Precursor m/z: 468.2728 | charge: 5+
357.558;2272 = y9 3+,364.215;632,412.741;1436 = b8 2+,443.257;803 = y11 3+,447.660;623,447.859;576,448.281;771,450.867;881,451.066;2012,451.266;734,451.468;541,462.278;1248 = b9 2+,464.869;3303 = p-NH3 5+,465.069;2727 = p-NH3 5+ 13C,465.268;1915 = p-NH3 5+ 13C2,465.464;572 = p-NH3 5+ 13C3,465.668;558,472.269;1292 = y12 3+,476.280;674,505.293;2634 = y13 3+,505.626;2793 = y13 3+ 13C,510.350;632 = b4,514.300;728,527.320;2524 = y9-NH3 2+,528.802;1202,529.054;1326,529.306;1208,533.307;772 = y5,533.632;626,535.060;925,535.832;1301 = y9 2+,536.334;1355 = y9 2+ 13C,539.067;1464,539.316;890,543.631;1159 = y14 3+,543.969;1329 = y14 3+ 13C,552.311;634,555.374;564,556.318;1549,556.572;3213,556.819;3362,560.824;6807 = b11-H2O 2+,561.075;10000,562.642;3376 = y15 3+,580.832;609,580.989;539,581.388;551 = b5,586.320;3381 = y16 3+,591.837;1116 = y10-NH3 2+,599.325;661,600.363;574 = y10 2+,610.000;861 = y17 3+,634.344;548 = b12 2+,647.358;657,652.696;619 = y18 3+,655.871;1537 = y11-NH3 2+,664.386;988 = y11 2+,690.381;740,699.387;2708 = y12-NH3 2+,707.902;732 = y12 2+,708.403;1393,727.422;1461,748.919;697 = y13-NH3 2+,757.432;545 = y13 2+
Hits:
1. PKRKAAGDVSQEPKRRSARLS (99%)
Mods: none
Chemical formula: C97H173N37O30
Calculated mass: 2336.3149 Da
Mass error: +5.4 ppm
Observed mass: 2336.328 Da

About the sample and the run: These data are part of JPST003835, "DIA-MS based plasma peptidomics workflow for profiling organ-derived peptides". Biological source: Mus musculus. Recorded for this sample: material: liver; extract: endogenous peptide extract. These are peptides measured without any protease digest. For these measurements the instrument was timsTOF HT.